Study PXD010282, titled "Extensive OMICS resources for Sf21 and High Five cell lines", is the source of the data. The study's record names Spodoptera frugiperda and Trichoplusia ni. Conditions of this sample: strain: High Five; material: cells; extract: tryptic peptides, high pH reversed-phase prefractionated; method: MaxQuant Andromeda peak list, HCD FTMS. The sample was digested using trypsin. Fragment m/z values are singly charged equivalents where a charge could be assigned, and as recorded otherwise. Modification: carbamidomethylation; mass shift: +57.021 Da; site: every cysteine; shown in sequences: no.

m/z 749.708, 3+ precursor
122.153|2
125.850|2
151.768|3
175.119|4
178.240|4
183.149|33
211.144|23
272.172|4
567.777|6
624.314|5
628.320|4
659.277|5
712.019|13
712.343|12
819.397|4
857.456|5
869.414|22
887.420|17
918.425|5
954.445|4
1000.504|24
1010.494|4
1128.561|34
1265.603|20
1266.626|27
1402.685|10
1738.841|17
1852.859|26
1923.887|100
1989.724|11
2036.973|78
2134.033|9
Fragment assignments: 175.119 is y1; 272.172 is y2; 628.320 is y5; 887.420 is y7; 1000.504 is y8; 1128.561 is y9; 1265.603 is y10; 1402.685 is y11; 869.414 is y14^2; 1852.859 is y15; 1923.887 is y16; 2036.973 is y17; 2134.033 is y18; 712.019 is y18^3; 211.144 is b2; 624.314 is b11^2; 918.425 is y15-17^2; 1010.494 is y17-17^2; 183.149 is a2
Leading candidate: LPLADTSFHHQIMQNQNPR
Certainty: secure
Modifications: none | Elemental formula: C97H151N31O29S | Intensity explained: 81% | Protein: histone deacetylase (LOC113502044, A0A7E5WGG3) | Protein's organism: Trichoplusia ni | Order taken from the database: T6-F8, M13-Q14, N15-N17